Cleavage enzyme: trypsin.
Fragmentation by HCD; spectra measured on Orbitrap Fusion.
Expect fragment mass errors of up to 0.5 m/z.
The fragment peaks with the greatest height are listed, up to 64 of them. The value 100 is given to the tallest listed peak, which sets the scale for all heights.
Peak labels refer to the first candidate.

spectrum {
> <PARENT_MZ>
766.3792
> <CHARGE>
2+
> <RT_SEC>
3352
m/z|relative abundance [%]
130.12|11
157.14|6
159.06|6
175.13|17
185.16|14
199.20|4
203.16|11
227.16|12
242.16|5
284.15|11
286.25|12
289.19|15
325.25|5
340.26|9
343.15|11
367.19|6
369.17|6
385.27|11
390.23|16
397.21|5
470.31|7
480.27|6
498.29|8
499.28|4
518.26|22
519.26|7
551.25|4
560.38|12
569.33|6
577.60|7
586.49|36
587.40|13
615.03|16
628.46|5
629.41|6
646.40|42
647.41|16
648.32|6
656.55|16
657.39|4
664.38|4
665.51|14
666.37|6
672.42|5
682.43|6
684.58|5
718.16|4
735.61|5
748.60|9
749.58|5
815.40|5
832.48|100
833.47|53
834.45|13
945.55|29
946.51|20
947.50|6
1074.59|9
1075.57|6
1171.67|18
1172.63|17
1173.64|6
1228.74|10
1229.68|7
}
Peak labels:
| m/z | ion |
|---|---|
| 157.14 | y1-H2O |
| 159.06 | Imm-W |
| 175.13 | y1 or a2 |
| 185.16 | b2-H2O |
| 203.16 | b2 |
| 286.25 | b3-H2O |
| 289.19 | y3 |
| 343.15 | b4-H2O |
| 390.23 | y4 |
| 518.26 | y5 |
| 519.26 | y5 M+1 |
| 569.33 | b6-H2O |
| 586.49 | y10++ |
| 615.03 | y11++ |
| 628.46 | y6-H2O |
| 629.41 | y6-NH3 |
| 646.40 | y6 |
| 647.41 | y6 M+1 |
| 656.55 | y12-H2O++ |
| 665.51 | y12++ |
| 672.42 | a7 |
| 682.43 | b7-H2O |
| 815.40 | y7-NH3 |
| 832.48 | y7 |
| 833.47 | y7 M+1 |
| 945.55 | y8 |
| 946.51 | y8 M+1 |
| 1074.59 | y9 |
| 1075.57 | y9 M+1 |
| 1171.67 | y10 |
| 1228.74 | y11 |
| 1229.68 | y11 M+1 |
Possible peptides:
  TTTGPEIWQQTGGR (prob. 0.99)
Theoretical neutral mass: 1530.7427 Da | Error: +0.8 ppm | Intensity explained: 70% | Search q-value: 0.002 | Specificity: one end was not made by the enzyme | Residues the ladder does not order: G12-R14